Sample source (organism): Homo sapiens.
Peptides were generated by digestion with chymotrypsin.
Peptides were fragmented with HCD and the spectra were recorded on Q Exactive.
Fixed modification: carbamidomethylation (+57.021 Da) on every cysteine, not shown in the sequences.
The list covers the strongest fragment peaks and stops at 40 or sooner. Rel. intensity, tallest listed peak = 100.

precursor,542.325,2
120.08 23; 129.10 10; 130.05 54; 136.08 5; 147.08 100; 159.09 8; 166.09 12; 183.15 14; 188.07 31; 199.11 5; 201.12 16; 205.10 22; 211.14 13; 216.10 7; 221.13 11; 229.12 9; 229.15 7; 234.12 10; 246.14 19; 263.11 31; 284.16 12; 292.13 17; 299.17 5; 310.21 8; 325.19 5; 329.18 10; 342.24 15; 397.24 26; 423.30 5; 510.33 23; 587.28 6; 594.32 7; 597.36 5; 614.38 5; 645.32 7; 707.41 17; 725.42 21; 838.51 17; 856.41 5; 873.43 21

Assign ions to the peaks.
147.08 = y1, 246.14 = y2, 284.16 = b3, 397.24 = b4, 510.33 = b5, 597.36 = b6, 725.42 = b7, 838.51 = b8, 130.05 = y1-NH3, 229.12 = y2-NH3, 707.41 = b7-H2O, 201.12 = int IS, 216.10 = int SQ, 310.21 = int PVL, 329.18 = int ISQ, 423.30 = int PVLI

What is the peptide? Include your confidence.
1. SPVLISQLVQ, 99%

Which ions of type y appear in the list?
y1 and y2.

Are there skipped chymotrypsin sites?
2 left uncut: after L4 and L8.

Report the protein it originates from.
Protein transport protein Sec16A (SEC16A, O15027), residues 1841 to 1850.